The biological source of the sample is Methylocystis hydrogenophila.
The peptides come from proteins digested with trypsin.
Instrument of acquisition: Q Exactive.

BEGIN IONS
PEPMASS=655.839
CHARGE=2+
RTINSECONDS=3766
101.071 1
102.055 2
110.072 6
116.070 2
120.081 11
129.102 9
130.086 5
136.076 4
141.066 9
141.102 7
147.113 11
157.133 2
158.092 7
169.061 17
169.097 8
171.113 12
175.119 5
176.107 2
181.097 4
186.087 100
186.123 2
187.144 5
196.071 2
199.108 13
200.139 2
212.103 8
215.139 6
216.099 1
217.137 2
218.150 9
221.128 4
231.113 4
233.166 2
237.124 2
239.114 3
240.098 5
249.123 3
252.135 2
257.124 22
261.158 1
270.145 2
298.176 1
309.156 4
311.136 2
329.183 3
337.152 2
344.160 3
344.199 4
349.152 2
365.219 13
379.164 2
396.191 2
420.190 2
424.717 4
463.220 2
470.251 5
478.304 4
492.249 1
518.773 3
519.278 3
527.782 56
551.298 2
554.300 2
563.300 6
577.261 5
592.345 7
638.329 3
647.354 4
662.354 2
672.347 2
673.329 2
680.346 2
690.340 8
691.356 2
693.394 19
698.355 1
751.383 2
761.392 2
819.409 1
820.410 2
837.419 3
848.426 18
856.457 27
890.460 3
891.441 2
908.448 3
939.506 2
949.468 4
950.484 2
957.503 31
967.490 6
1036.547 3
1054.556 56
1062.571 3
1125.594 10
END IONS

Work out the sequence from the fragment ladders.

The precursor has m/z 655.839 and charge 2+, which gives a neutral mass of 1309.663 Da.

y ions read from the C-terminal end; the starting point is water plus a proton (19.018):
y1 147.113: +128.095 = K
y2 218.150: +71.037 = A
y3 365.219: +147.069 = F
y4 478.304: +113.085 = L/I
y5 592.345: +114.041 = N
y6 693.394: +101.049 = T
y7 856.457: +163.063 = Y
y8 957.503: +101.046 = T
y9 1054.556: +97.053 = P
y10 1125.594: +71.038 = A
From: last y ion; to: whole peptide (MH+); difference: 185.08 = possibly A + N, or G + Q (order not shown)

The b series goes from the N-terminus, and its starting value is a proton (1.007):
b2 186.087: +185.080 = possibly A + N, or G + Q (order not shown)
b3 257.124: +71.037 = A

The steps fix {185.080}APTYTNLFAK, where a mass stands for residues that they leave open. L is written for L/I.

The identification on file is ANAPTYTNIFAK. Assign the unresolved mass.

AN weighs 185.080, for the gap of 185.080.
Whole peptide: calculated 1309.667 Da, measured 1309.663.

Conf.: 0.99
Identified fragments: 120.081 (imm. F) | 129.102 (y1-H2O) | 130.086 (y1-NH3) | 136.076 (imm. Y) | 141.102 (int. AP-CO) | 147.113 (y1) | 158.092 (a2) | 169.061 (b2-NH3) | 169.097 (int. AP) | 171.113 (int. PT-CO) | 181.097 (int. PT-H2O) | 186.087 (b2) | 199.108 (int. PT) | 200.139 (y2-H2O) | 216.099 (int. TN) | 218.150 (y2) | 233.166 (int. IF-CO) | 239.114 (b3-H2O) | 240.098 (b3-NH3) | 252.135 (int. APT-H2O) | 257.124 (b3) | 261.158 (int. IF) | 270.145 (int. APT) | 329.183 (int. TNI) | 337.152 (b4-NH3) | 365.219 (y3) | 379.164 (int. YTN) | 463.220 (int. PTYT) | 470.251 (y8-H2O++) | 478.304 (y4) | 492.249 (int. YTNI) | 518.773 (y9-H2O++) | 519.278 (y9-H2O++ 13C) | 527.782 (y9++) | 554.300 (y10-H2O++) | 563.300 (y10++) | 577.261 (int. PTYTN) | 592.345 (y5) | 693.394 (y6) | 856.457 (y7) | 957.503 (y8) | 1036.547 (y9-H2O) | 1054.556 (y9) | 1125.594 (y10)